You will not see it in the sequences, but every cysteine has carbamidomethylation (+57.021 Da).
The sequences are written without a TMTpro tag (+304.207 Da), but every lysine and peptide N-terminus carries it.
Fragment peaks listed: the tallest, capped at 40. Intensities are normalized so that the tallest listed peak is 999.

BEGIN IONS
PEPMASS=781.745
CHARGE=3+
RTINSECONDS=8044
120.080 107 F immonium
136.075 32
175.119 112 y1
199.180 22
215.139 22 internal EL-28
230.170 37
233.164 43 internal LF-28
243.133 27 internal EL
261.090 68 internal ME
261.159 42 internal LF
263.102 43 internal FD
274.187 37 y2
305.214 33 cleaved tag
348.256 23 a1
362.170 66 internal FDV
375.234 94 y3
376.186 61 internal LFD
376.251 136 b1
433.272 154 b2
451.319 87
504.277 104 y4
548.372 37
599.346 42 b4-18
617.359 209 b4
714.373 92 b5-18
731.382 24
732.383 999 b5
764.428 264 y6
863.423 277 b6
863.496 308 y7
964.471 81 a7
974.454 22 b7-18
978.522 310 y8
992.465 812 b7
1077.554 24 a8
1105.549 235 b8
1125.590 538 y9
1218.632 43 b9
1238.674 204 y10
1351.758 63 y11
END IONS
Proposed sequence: AGPSDMELLFDVFLETVR - secure, 99%
Chemical formula: C100[13C]7H168N22[15N]2O32S
Calculated mass: 2342.2153 Da
Bond coverage: 15 of 17
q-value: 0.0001
Source protein: Multifunctional protein CAD (Cad, B2RQC6)
Protein positions: 341-358
Order not shown by the fragments: P3-S4, F13-L14

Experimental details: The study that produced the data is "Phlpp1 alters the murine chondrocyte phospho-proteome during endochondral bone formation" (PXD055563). Sample organism: Mus musculus. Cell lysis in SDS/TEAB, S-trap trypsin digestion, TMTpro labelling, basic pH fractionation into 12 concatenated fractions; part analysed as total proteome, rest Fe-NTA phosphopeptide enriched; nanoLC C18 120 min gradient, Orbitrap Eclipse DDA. Conditions of this sample: material: chondrocytes; extract: total protein (unenriched); fraction: 10. Digested with trypsin.